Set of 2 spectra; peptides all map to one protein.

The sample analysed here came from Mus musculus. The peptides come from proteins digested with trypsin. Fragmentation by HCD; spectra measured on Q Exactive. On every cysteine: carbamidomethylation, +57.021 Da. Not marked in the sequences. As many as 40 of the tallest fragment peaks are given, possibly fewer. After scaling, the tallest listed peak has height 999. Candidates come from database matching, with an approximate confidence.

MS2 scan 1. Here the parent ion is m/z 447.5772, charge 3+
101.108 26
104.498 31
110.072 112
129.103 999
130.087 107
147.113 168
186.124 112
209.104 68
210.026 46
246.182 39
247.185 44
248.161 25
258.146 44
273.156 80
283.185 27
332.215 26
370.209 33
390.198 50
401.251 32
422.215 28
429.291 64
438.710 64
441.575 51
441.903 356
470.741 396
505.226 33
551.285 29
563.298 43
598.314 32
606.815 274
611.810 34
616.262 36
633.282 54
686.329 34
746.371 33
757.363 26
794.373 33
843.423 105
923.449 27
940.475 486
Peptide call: KSGKPPLQN(deam)NEK
Confidence: probable, 95%
Annotation:
147.113 y(1)
390.198 y(3)
505.226 y(4)
633.282 y(5)
746.371 y(6)
843.423 y(7)
422.215 y(7)²⁺
940.475 y(8)
470.741 y(8)²⁺
563.298 y(10)²⁺
606.815 y(11)²⁺
273.156 b(3)
401.251 b(4)
129.103 y(1)-H2O
130.087 y(1)-NH3
258.146 y(2)-H2O
616.262 y(5)-NH3
923.449 y(8)-NH3
101.108 a(1)
441.575 precursor-H2O³⁺
441.903 precursor-NH3³⁺
186.124 internal-GK
370.209 internal-SGKP
551.285 internal-PPLQN(deam)

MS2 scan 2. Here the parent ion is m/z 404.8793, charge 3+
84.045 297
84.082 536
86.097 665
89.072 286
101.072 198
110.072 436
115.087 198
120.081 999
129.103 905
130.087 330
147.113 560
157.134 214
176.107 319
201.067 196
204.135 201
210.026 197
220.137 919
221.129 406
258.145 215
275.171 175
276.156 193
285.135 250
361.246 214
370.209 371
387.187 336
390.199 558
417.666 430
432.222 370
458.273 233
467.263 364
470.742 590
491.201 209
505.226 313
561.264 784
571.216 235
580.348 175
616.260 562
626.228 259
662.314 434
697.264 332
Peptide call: SGKPPLQN(deam)NEK
Confidence: probable, 85%
Other candidates: SGKPPLQNN(deam)EK (unlikely, 10%)
The site of the modification is ambiguous.
Annotation (first sequence):
147.113 y(1)
276.156 y(2)
390.199 y(3)
505.226 y(4)
470.742 y(8)²⁺
370.209 b(4)
467.263 b(5)
580.348 b(6)
129.103 y(1)-H2O
130.087 y(1)-NH3
258.145 y(2)-H2O
616.260 y(5)-NH3
84.045 immonium E-H2O
84.082 immonium K-NH3
86.097 immonium L/I
101.072 immonium Q

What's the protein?
ATP-binding cassette sub-family D member 3 (Abcd3, P55096).

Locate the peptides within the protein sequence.
KSGKPPLQNNEK (39-50), SGKPPLQNNEK (40-50).

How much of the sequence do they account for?
Covered residues: 12/659 (2%).